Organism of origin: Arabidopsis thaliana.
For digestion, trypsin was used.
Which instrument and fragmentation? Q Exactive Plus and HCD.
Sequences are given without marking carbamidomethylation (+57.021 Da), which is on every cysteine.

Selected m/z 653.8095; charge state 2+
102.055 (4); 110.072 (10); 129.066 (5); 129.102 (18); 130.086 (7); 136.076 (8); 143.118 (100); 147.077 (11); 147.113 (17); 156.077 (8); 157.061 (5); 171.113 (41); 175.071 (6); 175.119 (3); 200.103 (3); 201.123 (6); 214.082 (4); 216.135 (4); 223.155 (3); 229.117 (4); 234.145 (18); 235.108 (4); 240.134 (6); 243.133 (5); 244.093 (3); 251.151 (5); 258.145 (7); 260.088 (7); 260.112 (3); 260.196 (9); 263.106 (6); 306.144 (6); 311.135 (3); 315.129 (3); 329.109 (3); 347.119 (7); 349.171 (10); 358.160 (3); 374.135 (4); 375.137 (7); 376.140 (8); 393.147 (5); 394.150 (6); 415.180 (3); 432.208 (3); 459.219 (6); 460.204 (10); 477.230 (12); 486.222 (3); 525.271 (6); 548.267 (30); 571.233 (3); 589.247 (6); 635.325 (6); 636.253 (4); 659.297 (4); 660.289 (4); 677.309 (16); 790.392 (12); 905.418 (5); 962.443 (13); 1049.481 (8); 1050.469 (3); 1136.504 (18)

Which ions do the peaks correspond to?
147.11 -> y1 +K, 234.15 -> y2 +S, 349.17 -> y3 +D, 477.23 -> y4 +Q, 548.27 -> y5 +A, 677.31 -> y6 +E, 790.39 -> y7 +L, 905.42 -> y8 +D, 962.44 -> y9 +G, 1049.48 -> y10 +S, 1136.50 -> y11 +S, 171.11 -> b2 +AV, 258.15 -> b3 +S, 129.10 -> y1-H2O, 130.09 -> y1-NH3, 216.14 -> y2-H2O, 459.22 -> y4-H2O, 460.20 -> y4-NH3, 659.30 -> y6-H2O, 660.29 -> y6-NH3, 240.13 -> b3-H2O, 143.12 -> a2, 147.08 -> int(SS-CO), 157.06 -> int(SS-H2O), 175.07 -> int(SS), 200.10 -> int(AQ), 201.12 -> int(DL-CO), 229.12 -> int(DL), 243.13 -> int(LE), 244.09 -> int(QD), 260.09 -> int(SGD), 315.13 -> int(AQD), 347.12 -> int(SSGD), 358.16 -> int(DLE), 415.18 -> int(GDLE), 102.06 -> immonium E

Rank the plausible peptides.
AVSSGDLEAQDSK (prob. 0.99)